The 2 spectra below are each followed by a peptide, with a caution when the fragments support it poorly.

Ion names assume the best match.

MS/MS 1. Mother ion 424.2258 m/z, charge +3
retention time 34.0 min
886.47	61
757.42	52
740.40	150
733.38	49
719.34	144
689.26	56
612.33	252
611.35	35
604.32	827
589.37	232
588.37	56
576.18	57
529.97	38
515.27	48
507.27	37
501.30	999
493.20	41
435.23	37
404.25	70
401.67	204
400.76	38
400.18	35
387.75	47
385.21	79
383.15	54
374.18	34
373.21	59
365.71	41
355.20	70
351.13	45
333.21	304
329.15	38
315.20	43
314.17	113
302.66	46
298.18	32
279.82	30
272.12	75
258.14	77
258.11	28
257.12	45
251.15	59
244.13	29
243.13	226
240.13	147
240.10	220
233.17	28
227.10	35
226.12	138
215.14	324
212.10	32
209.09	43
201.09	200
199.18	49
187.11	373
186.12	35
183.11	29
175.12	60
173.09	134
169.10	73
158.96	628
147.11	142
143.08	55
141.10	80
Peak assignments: 147.11 -> y1, 333.21 -> y2, 404.25 -> y3, 501.30 -> y4, 251.15 -> y4 2+, 757.42 -> y6, 886.47 -> y7, 243.13 -> b2, 314.17 -> b3, 385.21 -> b4, 315.20 -> y2-H2O, 612.33 -> y5-NH3, 740.40 -> y6-NH3, 435.23 -> y7-NH3 2+, 215.14 -> a2, 272.12 -> int. EAA, 329.15 -> int. AEQ, 355.20 -> int. PAK(cm), 400.18 -> int. AAEQ
Best match: IEAAEQQPAK(cm)K (confidence 75%) / other (confidence 25%)

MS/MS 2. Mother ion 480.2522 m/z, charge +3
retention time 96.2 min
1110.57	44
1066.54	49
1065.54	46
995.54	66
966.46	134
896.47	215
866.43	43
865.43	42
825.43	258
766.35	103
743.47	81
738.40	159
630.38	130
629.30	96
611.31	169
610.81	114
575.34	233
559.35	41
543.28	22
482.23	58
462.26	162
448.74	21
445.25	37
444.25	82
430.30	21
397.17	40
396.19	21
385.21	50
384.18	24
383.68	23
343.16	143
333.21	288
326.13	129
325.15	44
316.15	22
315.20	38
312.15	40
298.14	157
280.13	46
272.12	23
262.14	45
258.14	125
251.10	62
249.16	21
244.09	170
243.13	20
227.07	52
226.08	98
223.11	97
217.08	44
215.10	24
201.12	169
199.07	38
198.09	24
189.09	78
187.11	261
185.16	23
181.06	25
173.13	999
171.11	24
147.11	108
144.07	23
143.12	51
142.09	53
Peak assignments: 147.11 -> y1, 333.21 -> y2, 462.26 -> y3, 575.34 -> y4, 738.40 -> y5, 825.43 -> y6, 896.47 -> y7, 448.74 -> y7 2+, 995.54 -> y8, 1110.57 -> y9, 201.12 -> b2, 543.28 -> b5, 315.20 -> y2-H2O, 610.81 -> y10-H2O 2+, 611.31 -> y10-NH3 2+, 312.15 -> b3-NH3, 173.13 -> a2, 143.12 -> int. VA-CO, 171.11 -> int. VA, 187.11 -> int. DV-CO, 215.10 -> int. DV, 223.11 -> int. SY-CO, 243.13 -> int. LE, 244.09 -> int. QD, 251.10 -> int. SY, 258.14 -> int. VAS, 298.14 -> int. EK(cm)-H2O, 316.15 -> int. EK(cm), 343.16 -> int. VQD
Best match: TVQDVASYLEK(cm)K (confidence 75%) / other (confidence 25%)

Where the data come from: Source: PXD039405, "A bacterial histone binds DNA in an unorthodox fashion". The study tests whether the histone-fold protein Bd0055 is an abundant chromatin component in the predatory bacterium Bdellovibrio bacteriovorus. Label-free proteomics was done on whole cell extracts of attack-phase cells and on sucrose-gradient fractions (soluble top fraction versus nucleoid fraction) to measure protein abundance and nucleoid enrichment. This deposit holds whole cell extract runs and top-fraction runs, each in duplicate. Recorded for this sample: organism: Bdellovibrio bacteriovorus; material: cells; extract: whole cell extract; method: Q Exactive, HCD, 120 min gradient. The peptides result from digestion with trypsin. Method used for fragmentation: HCD.